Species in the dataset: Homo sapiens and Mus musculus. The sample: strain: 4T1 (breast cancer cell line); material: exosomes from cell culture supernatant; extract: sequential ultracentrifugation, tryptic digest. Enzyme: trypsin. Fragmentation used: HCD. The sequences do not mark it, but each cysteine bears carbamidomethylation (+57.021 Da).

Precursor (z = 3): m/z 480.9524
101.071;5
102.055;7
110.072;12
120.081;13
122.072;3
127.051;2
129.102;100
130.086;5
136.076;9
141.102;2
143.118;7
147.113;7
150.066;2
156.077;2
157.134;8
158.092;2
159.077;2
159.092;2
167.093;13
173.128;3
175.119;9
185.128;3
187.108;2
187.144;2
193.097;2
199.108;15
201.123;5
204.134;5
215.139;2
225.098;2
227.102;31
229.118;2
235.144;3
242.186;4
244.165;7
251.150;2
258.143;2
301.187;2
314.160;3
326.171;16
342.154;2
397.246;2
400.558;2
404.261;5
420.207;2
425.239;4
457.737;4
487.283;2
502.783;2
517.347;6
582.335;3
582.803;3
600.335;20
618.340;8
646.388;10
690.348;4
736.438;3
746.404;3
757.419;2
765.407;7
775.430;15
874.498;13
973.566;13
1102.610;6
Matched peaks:
imm(E): 102.055
y1-H2O: 129.102
y1-NH3: 130.086
y1: 147.113
b2: 242.186
internal PEV: 326.171
y10^3: 400.558
y3: 404.261
internal PEVV: 425.239
y8^2: 487.283
y4: 517.347
y10^2: 600.335
y5: 646.388
y6-H2O: 757.419
y6: 775.430
y7: 874.498
y8: 973.566
y9: 1102.610
Sequence: LKPEVVEELTRK
Confidence in the match: firm, 99%
Other candidates: n/a
Mods: none
Monoisotopic mass: 1439.8348 Da
Precursor mass error: +0.4 ppm
Matched intensity: 51%
Bonds covered: 9 of 11
Precursor neutral mass: 1439.835 Da